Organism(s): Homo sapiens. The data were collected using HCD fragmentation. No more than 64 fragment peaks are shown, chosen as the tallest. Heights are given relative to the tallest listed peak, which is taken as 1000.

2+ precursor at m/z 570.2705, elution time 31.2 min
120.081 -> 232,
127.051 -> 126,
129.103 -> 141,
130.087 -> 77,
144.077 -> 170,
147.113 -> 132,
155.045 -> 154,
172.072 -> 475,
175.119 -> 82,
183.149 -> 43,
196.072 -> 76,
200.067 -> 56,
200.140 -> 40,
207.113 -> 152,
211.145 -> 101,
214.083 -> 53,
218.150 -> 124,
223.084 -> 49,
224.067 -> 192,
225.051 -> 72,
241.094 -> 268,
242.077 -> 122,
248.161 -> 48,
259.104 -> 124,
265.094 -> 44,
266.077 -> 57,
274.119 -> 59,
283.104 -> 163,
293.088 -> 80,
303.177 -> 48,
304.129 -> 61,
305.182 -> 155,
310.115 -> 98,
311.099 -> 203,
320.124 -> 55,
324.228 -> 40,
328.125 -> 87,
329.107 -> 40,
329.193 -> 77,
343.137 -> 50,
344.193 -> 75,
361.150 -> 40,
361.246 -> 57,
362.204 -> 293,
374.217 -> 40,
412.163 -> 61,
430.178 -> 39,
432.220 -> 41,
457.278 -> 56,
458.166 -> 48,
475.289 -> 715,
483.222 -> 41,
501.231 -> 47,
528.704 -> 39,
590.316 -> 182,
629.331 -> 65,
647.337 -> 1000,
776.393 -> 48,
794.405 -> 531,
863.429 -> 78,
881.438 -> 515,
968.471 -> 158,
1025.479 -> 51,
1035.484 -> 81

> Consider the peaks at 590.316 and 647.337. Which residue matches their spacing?
The step is 57.021; glycine (G) has residue mass 57.021 and matches it.

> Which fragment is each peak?
immonium F: 120.081
y1-H2O: 129.103
y1-NH3: 130.087
a2: 144.077
y1: 147.113
b2-NH3: 155.045
b2: 172.072
y2-H2O: 200.140
y2: 218.150
b3-H2O: 241.094
b3-NH3: 242.077
b3: 259.104
y3: 305.182
internal FGD: 320.124
b4-H2O: 328.125
b4-NH3: 329.107
y4-H2O: 344.193
y4: 362.204
y9-H2O^2: 432.220
y5-H2O: 457.278
y5: 475.289
y6: 590.316
y7-H2O: 629.331
y7: 647.337
y8-H2O: 776.393
y8: 794.405
y9-H2O: 863.429
y9: 881.438
y10: 968.471

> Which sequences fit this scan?
NGSSFGDLGSAK (high)

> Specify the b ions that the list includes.
b2 and b3.

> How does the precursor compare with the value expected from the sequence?
m/z (calc) = 570.2700; error = +0.9 ppm.

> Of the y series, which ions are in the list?
y1, y2, y3, y4, y5, y6, y7, y8, y9 and y10.